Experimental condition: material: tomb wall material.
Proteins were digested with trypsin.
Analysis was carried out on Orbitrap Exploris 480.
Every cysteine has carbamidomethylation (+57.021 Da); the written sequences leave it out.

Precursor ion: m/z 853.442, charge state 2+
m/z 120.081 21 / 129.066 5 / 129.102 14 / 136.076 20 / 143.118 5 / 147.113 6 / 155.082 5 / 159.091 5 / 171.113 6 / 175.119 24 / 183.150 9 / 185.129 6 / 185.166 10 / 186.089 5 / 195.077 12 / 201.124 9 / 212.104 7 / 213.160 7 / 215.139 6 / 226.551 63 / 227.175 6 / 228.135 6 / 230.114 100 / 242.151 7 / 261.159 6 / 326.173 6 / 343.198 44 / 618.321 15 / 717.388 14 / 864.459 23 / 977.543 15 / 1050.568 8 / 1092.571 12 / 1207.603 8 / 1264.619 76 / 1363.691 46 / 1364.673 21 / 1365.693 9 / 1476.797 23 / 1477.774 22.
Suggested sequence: TQLVGDDLFVTNVER - 0.99
Modifications: none
Neutral mass: 1704.869 Da
Marked peaks:
b2: 230.114
y11: 1264.619
y12: 1363.691
b3: 343.198
y1: 175.119
y7: 864.459
imm F: 120.081
y8: 977.543
y5: 618.321
y6: 717.388
y9: 1092.571
int. LV-28: 185.166
int. VT: 201.124
y10: 1207.603
b2-18: 212.104
int. QL: 242.151
int. LV: 213.160
b3-17: 326.173
int. LF: 261.159